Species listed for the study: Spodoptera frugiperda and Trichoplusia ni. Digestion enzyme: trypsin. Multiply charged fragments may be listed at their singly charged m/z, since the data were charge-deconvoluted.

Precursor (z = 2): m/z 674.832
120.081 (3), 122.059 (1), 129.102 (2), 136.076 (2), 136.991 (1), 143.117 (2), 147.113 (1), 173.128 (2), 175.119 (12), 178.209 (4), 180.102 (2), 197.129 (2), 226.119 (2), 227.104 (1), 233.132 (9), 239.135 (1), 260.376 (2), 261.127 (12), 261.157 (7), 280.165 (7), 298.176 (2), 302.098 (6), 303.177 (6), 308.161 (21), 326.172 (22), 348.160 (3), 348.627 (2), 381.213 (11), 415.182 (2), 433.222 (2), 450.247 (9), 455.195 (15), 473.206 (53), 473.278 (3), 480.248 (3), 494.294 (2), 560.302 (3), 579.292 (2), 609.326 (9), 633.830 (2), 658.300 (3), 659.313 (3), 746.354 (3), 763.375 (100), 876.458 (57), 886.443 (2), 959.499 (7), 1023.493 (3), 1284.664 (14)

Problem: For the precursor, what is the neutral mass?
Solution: Subtract 1.00728 from the m/z and multiply the result by 2: 1347.649 Da.

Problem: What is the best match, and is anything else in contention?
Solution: (-17.03)-QTIM(+15.99)LSPEFQR (almost certain, 99%)

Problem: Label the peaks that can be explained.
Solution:
120.08  immonium F
175.12  y1
227.10  internal PE
233.13  internal IM(+15.99)-CO
261.13  internal IM(+15.99)
298.18  a3
303.18  y2
308.16  b3-H2O
326.17  b3
348.16  internal M(+15.99)LS
433.22  y3-NH3
450.25  y3
455.20  b4-H2O
473.21  b4
579.29  y4
609.33  b6-CH4SO
659.31  y5-NH3
746.35  y6-NH3
763.38  y6
876.46  y7
959.50  y8-CH4SO
1023.49  y8